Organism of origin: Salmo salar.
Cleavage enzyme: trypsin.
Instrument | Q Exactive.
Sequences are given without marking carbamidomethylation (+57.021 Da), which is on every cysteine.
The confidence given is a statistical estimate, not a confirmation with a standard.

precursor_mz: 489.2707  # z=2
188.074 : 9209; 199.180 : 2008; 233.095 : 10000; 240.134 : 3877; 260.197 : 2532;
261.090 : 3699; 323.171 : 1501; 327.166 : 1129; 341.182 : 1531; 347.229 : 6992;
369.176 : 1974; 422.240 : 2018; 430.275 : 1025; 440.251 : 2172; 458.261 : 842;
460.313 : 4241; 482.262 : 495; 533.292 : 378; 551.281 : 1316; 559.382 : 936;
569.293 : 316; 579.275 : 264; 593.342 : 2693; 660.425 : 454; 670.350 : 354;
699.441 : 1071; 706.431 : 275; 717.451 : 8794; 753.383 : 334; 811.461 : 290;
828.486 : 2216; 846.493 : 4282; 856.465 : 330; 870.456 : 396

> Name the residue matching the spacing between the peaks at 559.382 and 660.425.
Difference 101.043, in line with threonine (T) (residue mass 101.048).

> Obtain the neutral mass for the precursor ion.
976.527 Da [(m/z − 1.00728) × 2].

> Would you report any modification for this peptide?
No, there is none to report.

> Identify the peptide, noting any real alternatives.
1. MEGTVLSLK, secure

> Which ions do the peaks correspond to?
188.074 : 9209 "n/a"; 199.180 : 2008 "n/a"; 233.095 : 10000 "a2"; 240.134 : 3877 "n/a"; 260.197 : 2532 "y2";
261.090 : 3699 "b2"; 323.171 : 1501 "n/a"; 327.166 : 1129 "n/a"; 341.182 : 1531 "n/a"; 347.229 : 6992 "y3";
369.176 : 1974 "n/a"; 422.240 : 2018 "n/a"; 430.275 : 1025 "n/a"; 440.251 : 2172 "n/a"; 458.261 : 842 "n/a";
460.313 : 4241 "y4"; 482.262 : 495 "n/a"; 533.292 : 378 "n/a"; 551.281 : 1316 "n/a"; 559.382 : 936 "y5";
569.293 : 316 "n/a"; 579.275 : 264 "n/a"; 593.342 : 2693 "n/a"; 660.425 : 454 "y6"; 670.350 : 354 "n/a";
699.441 : 1071 "y7-H2O"; 706.431 : 275 "n/a"; 717.451 : 8794 "y7"; 753.383 : 334 "n/a"; 811.461 : 290 "n/a";
828.486 : 2216 "y8-H2O"; 846.493 : 4282 "y8"; 856.465 : 330 "n/a"; 870.456 : 396 "n/a"